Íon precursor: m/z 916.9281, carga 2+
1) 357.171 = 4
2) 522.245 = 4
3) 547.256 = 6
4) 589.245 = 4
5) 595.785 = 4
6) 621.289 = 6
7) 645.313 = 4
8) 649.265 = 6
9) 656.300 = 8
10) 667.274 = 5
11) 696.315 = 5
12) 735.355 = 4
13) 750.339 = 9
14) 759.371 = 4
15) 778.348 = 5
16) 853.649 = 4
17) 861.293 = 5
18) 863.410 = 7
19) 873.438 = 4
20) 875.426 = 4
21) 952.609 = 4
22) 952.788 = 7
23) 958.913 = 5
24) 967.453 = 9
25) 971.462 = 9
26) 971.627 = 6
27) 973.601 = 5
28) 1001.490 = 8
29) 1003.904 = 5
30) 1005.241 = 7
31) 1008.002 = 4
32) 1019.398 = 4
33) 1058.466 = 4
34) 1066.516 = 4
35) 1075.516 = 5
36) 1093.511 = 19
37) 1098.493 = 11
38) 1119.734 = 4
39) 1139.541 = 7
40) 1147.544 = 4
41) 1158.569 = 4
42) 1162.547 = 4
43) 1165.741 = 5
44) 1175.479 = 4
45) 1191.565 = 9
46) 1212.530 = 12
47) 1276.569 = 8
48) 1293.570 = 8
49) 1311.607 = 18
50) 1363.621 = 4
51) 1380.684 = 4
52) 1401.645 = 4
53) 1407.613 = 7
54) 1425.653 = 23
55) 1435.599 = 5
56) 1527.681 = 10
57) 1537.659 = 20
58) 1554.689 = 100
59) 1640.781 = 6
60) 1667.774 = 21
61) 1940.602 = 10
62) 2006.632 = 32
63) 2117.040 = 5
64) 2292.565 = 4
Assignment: FMETSAKTAMNVNEIF
Probability correct: 0.98
Calculated mass: 1831.8485 Da | Explained intensity: 44% | Cleavages seen: 8 of 15 | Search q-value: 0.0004 | From protein: Ras-related protein Rab-5C (RAB5C, P51148) | Location: 160-175 | Measured neutral mass: 1831.842 Da
Peak labels:
357.171: int(NEI)
649.265: b6-H2O
656.300: b12 2+
667.274: b6
735.355: y6
778.348: b7-NH3
967.453: b9
1098.493: b10
1212.530: b11
1311.607: b12
1425.653: b13
1537.659: b14-NH3
1554.689: b14
1667.774: b15

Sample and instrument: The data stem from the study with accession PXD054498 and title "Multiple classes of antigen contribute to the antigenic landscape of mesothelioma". The origin of the sample is Homo sapiens. The peptides went into the measurement without being digested by a protease. The measurements were made on Bruker Daltonics timsTOF series.